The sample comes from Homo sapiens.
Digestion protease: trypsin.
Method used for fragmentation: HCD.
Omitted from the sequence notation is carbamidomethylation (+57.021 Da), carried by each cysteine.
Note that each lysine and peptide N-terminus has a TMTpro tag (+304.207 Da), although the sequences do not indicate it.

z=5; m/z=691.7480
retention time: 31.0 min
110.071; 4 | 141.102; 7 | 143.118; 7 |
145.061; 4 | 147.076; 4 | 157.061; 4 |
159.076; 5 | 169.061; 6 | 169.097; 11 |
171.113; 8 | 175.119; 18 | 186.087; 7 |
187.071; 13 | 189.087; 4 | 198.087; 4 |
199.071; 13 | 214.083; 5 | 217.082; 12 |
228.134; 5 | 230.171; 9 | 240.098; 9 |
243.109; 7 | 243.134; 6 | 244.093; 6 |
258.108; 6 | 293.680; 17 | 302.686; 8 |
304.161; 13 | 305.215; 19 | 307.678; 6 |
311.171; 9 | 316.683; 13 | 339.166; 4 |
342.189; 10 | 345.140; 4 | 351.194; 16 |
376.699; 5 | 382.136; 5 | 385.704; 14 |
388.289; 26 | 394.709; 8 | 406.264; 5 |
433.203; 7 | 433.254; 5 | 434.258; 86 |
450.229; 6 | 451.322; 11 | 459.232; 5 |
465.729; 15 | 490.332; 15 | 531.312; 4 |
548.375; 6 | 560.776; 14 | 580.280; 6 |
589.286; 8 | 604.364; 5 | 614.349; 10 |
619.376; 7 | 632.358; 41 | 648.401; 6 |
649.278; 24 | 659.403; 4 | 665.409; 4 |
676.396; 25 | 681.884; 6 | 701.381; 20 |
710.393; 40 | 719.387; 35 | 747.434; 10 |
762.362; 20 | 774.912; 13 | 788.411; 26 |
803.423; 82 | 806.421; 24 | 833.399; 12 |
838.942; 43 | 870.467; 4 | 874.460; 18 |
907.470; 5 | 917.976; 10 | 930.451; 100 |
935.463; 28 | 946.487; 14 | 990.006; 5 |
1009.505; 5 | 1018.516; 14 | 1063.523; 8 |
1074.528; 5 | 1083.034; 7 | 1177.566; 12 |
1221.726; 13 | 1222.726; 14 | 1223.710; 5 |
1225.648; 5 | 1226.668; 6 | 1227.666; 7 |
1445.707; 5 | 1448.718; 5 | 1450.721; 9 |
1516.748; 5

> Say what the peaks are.
m/z 175.119: y1
m/z 304.161: y2
m/z 433.203: y3
m/z 649.278: y5
m/z 762.362: y6
m/z 833.399: y7
m/z 930.451: y8
m/z 465.729: y8^2
m/z 681.884: y9^2
m/z 710.393: y10^2
m/z 774.912: y11^2
m/z 803.423: y12^2
m/z 838.942: y13^2
m/z 874.460: y14^2
m/z 917.976: y15^2
m/z 946.487: y16^2
m/z 990.006: y17^2
m/z 1018.516: y18^2
m/z 1083.034: y19^2
m/z 434.258: b1
m/z 531.312: b2
m/z 632.358: b3
m/z 719.387: b4
m/z 806.421: b5
m/z 935.463: b6
m/z 1063.523: b7
m/z 1177.566: b9
m/z 1009.505: y18-H2O^2
m/z 1074.528: y19-NH3^2
m/z 614.349: b3-H2O
m/z 701.381: b4-H2O
m/z 788.411: b5-H2O
m/z 406.264: a1
m/z 604.364: a3
m/z 907.470: a6
m/z 141.102: internal PA-CO
m/z 143.118: internal GL-CO
m/z 145.061: internal GS
m/z 159.076: internal SA
m/z 169.061: internal EG-H2O
m/z 169.097: internal PA
m/z 171.113: internal GL
m/z 186.087: internal QG
m/z 187.071: internal EG
m/z 189.087: internal TS
m/z 199.071: internal SE-H2O
m/z 217.082: internal SE
m/z 228.134: internal GGL
m/z 240.098: internal EQ-H2O
m/z 243.109: internal QGG
m/z 243.134: internal LE
m/z 244.093: internal GEG
m/z 258.108: internal EQ
m/z 345.140: internal SEQ
m/z 490.332: internal GK
m/z 619.376: internal EGK
m/z 676.396: internal GEGK
m/z 305.215: tag ion

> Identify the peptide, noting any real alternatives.
EPTSSEQGGLEGSGSAAGEGKPALSEEER
Posterior probability: 0.99
Not ruled out: none close